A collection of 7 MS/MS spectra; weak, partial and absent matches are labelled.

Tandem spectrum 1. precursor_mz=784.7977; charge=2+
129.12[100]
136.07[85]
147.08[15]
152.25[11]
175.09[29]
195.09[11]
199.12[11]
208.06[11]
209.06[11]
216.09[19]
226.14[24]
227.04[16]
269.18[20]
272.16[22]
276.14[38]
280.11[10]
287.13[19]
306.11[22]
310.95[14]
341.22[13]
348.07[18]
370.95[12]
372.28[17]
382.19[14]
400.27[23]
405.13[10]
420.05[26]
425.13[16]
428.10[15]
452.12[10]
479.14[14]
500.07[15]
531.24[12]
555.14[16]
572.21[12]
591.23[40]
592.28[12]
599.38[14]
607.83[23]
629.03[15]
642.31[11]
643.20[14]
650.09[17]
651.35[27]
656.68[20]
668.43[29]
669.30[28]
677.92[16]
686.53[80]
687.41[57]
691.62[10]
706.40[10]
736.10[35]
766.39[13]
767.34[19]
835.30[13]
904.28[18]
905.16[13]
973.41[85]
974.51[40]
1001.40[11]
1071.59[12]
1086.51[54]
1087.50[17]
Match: ASKIS(ph)S(ph)EDGEETR
Conf.: 0.99
Alternative assignments: -
Neutral mass: 1567.581 Da
Stretches of unproven order: A1-K3, G9-E10
Annotated peaks:
129.12[100] <none>
136.07[85] <none>
147.08[15] <none>
152.25[11] <none>
175.09[29] <y1>
195.09[11] <none>
199.12[11] <none>
208.06[11] <none>
209.06[11] <none>
216.09[19] <none>
226.14[24] <none>
227.04[16] <none>
269.18[20] <b3-H2O>
272.16[22] <none>
276.14[38] <y2>
280.11[10] <none>
287.13[19] <b3>
306.11[22] <none>
310.95[14] <none>
341.22[13] <none>
348.07[18] <none>
370.95[12] <none>
372.28[17] <a4>
382.19[14] <b4-H2O>
400.27[23] <b4>
405.13[10] <y3>
420.05[26] <none>
425.13[16] <none>
428.10[15] <none>
452.12[10] <none>
479.14[14] <none>
500.07[15] <none>
531.24[12] <none>
555.14[16] <none>
572.21[12] <none>
591.23[40] <y5>
592.28[12] <y5 M+1>
599.38[14] <none>
607.83[23] <none>
629.03[15] <none>
642.31[11] <none>
643.20[14] <none>
650.09[17] <none>
651.35[27] <none>
656.68[20] <none>
668.43[29] <none>
669.30[28] <none>
677.92[16] <none>
686.53[80] <none>
687.41[57] <none>
691.62[10] <none>
706.40[10] <y6>
736.10[35] <precursor-H3PO4^2>
766.39[13] <none>
767.34[19] <none>
835.30[13] <y7>
904.28[18] <y8-H3PO4>
905.16[13] <y8-H3PO4 M+1>
973.41[85] <none>
974.51[40] <none>
1001.40[11] <none>
1071.59[12] <none>
1086.51[54] <none>
1087.50[17] <none>

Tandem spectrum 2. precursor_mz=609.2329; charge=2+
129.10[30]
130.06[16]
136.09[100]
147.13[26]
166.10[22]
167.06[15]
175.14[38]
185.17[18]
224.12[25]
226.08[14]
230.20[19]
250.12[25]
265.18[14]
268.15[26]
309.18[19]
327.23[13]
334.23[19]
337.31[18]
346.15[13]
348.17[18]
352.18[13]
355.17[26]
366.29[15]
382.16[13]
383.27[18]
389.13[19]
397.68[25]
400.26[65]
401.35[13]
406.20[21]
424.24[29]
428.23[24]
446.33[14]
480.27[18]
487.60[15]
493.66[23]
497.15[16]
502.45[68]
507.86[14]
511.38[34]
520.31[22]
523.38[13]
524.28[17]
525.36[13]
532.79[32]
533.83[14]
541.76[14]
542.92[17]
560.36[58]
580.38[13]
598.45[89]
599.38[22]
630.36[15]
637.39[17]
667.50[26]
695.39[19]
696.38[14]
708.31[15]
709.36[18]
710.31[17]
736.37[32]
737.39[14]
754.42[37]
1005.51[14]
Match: S(ph)PTSS(ph)PTPQR
Conf.: 0.95
Alternative assignments: -
Neutral mass: 1216.451 Da
Stretches of unproven order: S1-P2, S4-S5, P6-T7, P8-Q9
Annotated peaks:
129.10[30] <none>
130.06[16] <none>
136.09[100] <none>
147.13[26] <none>
166.10[22] <none>
167.06[15] <none>
175.14[38] <y1>
185.17[18] <none>
224.12[25] <none>
226.08[14] <none>
230.20[19] <none>
250.12[25] <none>
265.18[14] <b2>
268.15[26] <b3-H3PO4>
309.18[19] <none>
327.23[13] <none>
334.23[19] <none>
337.31[18] <none>
346.15[13] <none>
348.17[18] <b3-H2O>
352.18[13] <none>
355.17[26] <b4-H3PO4>
366.29[15] <b3>
382.16[13] <y3-H2O>
383.27[18] <y3-NH3 or y6^2>
389.13[19] <none>
397.68[25] <none>
400.26[65] <y3>
401.35[13] <y3 M+1>
406.20[21] <none>
424.24[29] <none>
428.23[24] <none>
446.33[14] <none>
480.27[18] <none>
487.60[15] <none>
493.66[23] <none>
497.15[16] <none>
502.45[68] <none>
507.86[14] <none>
511.38[34] <none>
520.31[22] <none>
523.38[13] <none>
524.28[17] <none>
525.36[13] <none>
532.79[32] <none>
533.83[14] <none>
541.76[14] <none>
542.92[17] <none>
560.36[58] <precursor-H3PO4^2>
580.38[13] <y5-H2O>
598.45[89] <y5>
599.38[22] <y5 M+1>
630.36[15] <none>
637.39[17] <none>
667.50[26] <y6-H3PO4>
695.39[19] <none>
696.38[14] <none>
708.31[15] <none>
709.36[18] <none>
710.31[17] <none>
736.37[32] <none>
737.39[14] <none>
754.42[37] <y7-H3PO4>
1005.51[14] <none>

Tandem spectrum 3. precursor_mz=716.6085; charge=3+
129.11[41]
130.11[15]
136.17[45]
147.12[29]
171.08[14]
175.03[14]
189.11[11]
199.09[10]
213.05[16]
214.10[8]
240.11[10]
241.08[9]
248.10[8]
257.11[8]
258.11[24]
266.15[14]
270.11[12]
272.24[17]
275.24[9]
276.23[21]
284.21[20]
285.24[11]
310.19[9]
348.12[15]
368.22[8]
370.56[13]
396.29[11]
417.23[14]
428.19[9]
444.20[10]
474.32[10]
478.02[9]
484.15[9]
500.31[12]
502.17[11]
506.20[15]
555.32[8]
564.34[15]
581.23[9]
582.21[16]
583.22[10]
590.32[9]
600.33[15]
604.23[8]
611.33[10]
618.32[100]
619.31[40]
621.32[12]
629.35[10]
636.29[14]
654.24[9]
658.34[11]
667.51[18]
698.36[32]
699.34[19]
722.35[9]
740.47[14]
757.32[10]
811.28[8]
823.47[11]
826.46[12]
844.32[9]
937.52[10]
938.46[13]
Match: no peptide assigned
Neutral mass: 2146.804 Da

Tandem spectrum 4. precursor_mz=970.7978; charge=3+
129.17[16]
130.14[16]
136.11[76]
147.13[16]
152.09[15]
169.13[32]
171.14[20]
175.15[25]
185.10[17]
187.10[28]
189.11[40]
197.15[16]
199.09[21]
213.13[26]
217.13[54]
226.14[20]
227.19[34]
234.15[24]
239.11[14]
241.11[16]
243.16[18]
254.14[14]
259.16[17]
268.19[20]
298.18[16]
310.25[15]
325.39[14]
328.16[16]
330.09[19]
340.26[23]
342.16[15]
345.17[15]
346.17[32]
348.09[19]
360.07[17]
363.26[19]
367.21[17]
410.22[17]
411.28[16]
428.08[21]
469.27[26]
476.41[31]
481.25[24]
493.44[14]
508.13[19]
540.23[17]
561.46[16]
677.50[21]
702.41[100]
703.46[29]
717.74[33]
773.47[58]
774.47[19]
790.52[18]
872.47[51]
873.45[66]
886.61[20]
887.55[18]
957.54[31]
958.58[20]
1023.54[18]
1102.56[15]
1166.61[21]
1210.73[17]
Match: SEEETS(ph)PLVTHQNPAGPVAIAPELESK
Conf.: 0.65
Alternative assignments: SEEETSPLVT(ph)HQNPAGPVAIAPELESK, 0.20
Neutral mass: 2909.372 Da
Annotated peaks for the leading candidate:
129.17[16] <y1-H2O>
130.14[16] <none>
136.11[76] <none>
147.13[16] <y1>
152.09[15] <none>
169.13[32] <none>
171.14[20] <none>
175.15[25] <none>
185.10[17] <none>
187.10[28] <none>
189.11[40] <a2>
197.15[16] <none>
199.09[21] <b2-H2O>
213.13[26] <none>
217.13[54] <b2>
226.14[20] <none>
227.19[34] <none>
234.15[24] <y2>
239.11[14] <none>
241.11[16] <none>
243.16[18] <none>
254.14[14] <none>
259.16[17] <none>
268.19[20] <none>
298.18[16] <none>
310.25[15] <none>
325.39[14] <none>
328.16[16] <b3-H2O>
330.09[19] <none>
340.26[23] <none>
342.16[15] <none>
345.17[15] <y3-H2O>
346.17[32] <b3>
348.09[19] <none>
360.07[17] <none>
363.26[19] <y3>
367.21[17] <none>
410.22[17] <none>
411.28[16] <none>
428.08[21] <none>
469.27[26] <none>
476.41[31] <y4>
481.25[24] <none>
493.44[14] <none>
508.13[19] <none>
540.23[17] <none>
561.46[16] <none>
677.50[21] <none>
702.41[100] <y6>
703.46[29] <y6 M+1>
717.74[33] <b13-H3PO4^2 or y21-H2O^3>
773.47[58] <y7>
774.47[19] <y7 M+1>
790.52[18] <none>
872.47[51] <none>
873.45[66] <none>
886.61[20] <y8>
887.55[18] <none>
957.54[31] <y9>
958.58[20] <y9 M+1>
1023.54[18] <none>
1102.56[15] <none>
1166.61[21] <none>
1210.73[17] <y12>

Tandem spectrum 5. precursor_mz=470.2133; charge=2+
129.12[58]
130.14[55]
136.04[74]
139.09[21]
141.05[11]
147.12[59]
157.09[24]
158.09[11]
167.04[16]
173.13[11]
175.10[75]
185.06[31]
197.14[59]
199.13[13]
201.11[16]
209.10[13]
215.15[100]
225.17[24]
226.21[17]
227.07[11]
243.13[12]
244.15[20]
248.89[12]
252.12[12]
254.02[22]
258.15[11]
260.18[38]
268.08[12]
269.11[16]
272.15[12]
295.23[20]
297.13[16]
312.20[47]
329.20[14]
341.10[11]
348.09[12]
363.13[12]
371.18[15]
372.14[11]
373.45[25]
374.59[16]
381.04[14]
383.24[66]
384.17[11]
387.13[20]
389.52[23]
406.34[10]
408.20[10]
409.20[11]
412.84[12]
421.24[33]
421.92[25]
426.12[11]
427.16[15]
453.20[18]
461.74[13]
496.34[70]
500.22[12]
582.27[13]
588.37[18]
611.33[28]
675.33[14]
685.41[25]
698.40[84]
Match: S(ph)PSAQELK
Conf.: 0.95
Alternative assignments: -
Neutral mass: 938.412 Da
Stretches of unproven order: S1-P2, A4-E6
Annotated peaks:
129.12[58] <y1-H2O>
130.14[55] <none>
136.04[74] <none>
139.09[21] <none>
141.05[11] <none>
147.12[59] <y1>
157.09[24] <none>
158.09[11] <none>
167.04[16] <b2-H3PO4>
173.13[11] <none>
175.10[75] <none>
185.06[31] <none>
197.14[59] <none>
199.13[13] <none>
201.11[16] <none>
209.10[13] <none>
215.15[100] <none>
225.17[24] <none>
226.21[17] <none>
227.07[11] <none>
243.13[12] <none>
244.15[20] <none>
248.89[12] <none>
252.12[12] <none>
254.02[22] <b3-H3PO4>
258.15[11] <none>
260.18[38] <y2>
268.08[12] <none>
269.11[16] <none>
272.15[12] <none>
295.23[20] <none>
297.13[16] <none>
312.20[47] <none>
329.20[14] <none>
341.10[11] <none>
348.09[12] <none>
363.13[12] <none>
371.18[15] <none>
372.14[11] <none>
373.45[25] <none>
374.59[16] <none>
381.04[14] <none>
383.24[66] <none>
384.17[11] <none>
387.13[20] <none>
389.52[23] <none>
406.34[10] <none>
408.20[10] <none>
409.20[11] <none>
412.84[12] <none>
421.24[33] <precursor-H3PO4^2>
421.92[25] <none>
426.12[11] <none>
427.16[15] <none>
453.20[18] <b5-H3PO4>
461.74[13] <none>
496.34[70] <none>
500.22[12] <none>
582.27[13] <b6-H3PO4>
588.37[18] <y5>
611.33[28] <none>
675.33[14] <y6>
685.41[25] <none>
698.40[84] <none>

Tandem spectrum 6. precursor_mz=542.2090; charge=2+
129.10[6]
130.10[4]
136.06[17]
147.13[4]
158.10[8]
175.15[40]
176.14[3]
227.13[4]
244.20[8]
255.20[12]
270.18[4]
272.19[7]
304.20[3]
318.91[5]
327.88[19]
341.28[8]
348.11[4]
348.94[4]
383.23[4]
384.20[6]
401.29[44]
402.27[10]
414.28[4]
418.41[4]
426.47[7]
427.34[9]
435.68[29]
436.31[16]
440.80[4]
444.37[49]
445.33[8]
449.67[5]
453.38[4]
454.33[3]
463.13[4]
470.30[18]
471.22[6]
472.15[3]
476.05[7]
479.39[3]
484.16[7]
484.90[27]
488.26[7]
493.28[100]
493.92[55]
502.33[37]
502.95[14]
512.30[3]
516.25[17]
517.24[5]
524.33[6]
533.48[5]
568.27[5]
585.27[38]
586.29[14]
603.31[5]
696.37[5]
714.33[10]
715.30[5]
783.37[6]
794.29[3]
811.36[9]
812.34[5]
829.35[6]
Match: DREDS(ph)PER
Conf.: 0.90
Alternative assignments: -
Neutral mass: 1082.403 Da
Stretches of unproven order: E3-D4, S5-P6
Annotated peaks:
129.10[6] <none>
130.10[4] <none>
136.06[17] <none>
147.13[4] <none>
158.10[8] <y1-NH3>
175.15[40] <y1>
176.14[3] <none>
227.13[4] <none>
244.20[8] <a2>
255.20[12] <b2-NH3>
270.18[4] <none>
272.19[7] <b2>
304.20[3] <y2>
318.91[5] <none>
327.88[19] <none>
341.28[8] <none>
348.11[4] <none>
348.94[4] <none>
383.23[4] <none>
384.20[6] <none>
401.29[44] <y3 or b3>
402.27[10] <none>
414.28[4] <none>
418.41[4] <none>
426.47[7] <none>
427.34[9] <none>
435.68[29] <y7-H3PO4^2>
436.31[16] <none>
440.80[4] <none>
444.37[49] <none>
445.33[8] <none>
449.67[5] <none>
453.38[4] <none>
454.33[3] <none>
463.13[4] <none>
470.30[18] <y4-H3PO4>
471.22[6] <y4-H3PO4 M+1>
472.15[3] <none>
476.05[7] <none>
479.39[3] <none>
484.16[7] <none>
484.90[27] <y7^2>
488.26[7] <none>
493.28[100] <precursor-H3PO4^2>
493.92[55] <none>
502.33[37] <none>
502.95[14] <none>
512.30[3] <none>
516.25[17] <b4>
517.24[5] <b4 M+1>
524.33[6] <none>
533.48[5] <none>
568.27[5] <y4>
585.27[38] <y5-H3PO4 or b5-H3PO4>
586.29[14] <none>
603.31[5] <none>
696.37[5] <none>
714.33[10] <y6-H3PO4>
715.30[5] <y6-H3PO4 M+1>
783.37[6] <none>
794.29[3] <y6-H2O>
811.36[9] <b7-H3PO4>
812.34[5] <none>
829.35[6] <none>

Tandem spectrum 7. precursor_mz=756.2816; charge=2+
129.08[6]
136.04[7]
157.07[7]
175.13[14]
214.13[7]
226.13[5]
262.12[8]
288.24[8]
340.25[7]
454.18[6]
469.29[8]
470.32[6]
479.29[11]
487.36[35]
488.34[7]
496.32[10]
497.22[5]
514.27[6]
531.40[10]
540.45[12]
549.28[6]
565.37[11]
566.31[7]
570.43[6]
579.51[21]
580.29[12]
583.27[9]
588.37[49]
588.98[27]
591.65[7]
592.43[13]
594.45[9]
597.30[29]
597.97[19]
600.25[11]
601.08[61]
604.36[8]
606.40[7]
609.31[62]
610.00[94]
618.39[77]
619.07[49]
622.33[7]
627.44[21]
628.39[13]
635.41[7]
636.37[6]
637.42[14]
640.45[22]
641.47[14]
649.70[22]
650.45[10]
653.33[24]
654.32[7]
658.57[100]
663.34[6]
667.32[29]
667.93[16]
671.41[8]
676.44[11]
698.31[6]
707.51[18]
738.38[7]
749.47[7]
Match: RGGS(ph)RS(ph)PS(ph)PQSR
Conf.: 0.98
Alternative assignments: -
Neutral mass: 1510.549 Da
Stretches of unproven order: R1-G2, G3-R5, S6-S8, P9-Q10
Annotated peaks:
129.08[6] <a1>
136.04[7] <none>
157.07[7] <y1-H2O>
175.13[14] <y1>
214.13[7] <b2>
226.13[5] <none>
262.12[8] <y2>
288.24[8] <none>
340.25[7] <b4-H3PO4>
454.18[6] <none>
469.29[8] <y4-H2O>
470.32[6] <none>
479.29[11] <none>
487.36[35] <y4>
488.34[7] <y4 M+1>
496.32[10] <b5-H3PO4>
497.22[5] <none>
514.27[6] <none>
531.40[10] <none>
540.45[12] <none>
549.28[6] <none>
565.37[11] <none>
566.31[7] <none>
570.43[6] <none>
579.51[21] <none>
580.29[12] <none>
583.27[9] <none>
588.37[49] <none>
588.98[27] <none>
591.65[7] <none>
592.43[13] <none>
594.45[9] <b5>
597.30[29] <none>
597.97[19] <none>
600.25[11] <none>
601.08[61] <y10-H3PO4^2>
604.36[8] <none>
606.40[7] <none>
609.31[62] <none>
610.00[94] <none>
618.39[77] <none>
619.07[49] <none>
622.33[7] <none>
627.44[21] <none>
628.39[13] <none>
635.41[7] <none>
636.37[6] <none>
637.42[14] <none>
640.45[22] <none>
641.47[14] <none>
649.70[22] <y10^2>
650.45[10] <none>
653.33[24] <y6-H3PO4>
654.32[7] <none>
658.57[100] <none>
663.34[6] <b6-H3PO4>
667.32[29] <none>
667.93[16] <none>
671.41[8] <none>
676.44[11] <none>
698.31[6] <none>
707.51[18] <precursor-H3PO4^2>
738.38[7] <none>
749.47[7] <none>

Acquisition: Derived from Mus musculus. Instrument: Orbitrap Fusion Lumos. Fragment masses are of low resolution, good to about 0.5 m/z.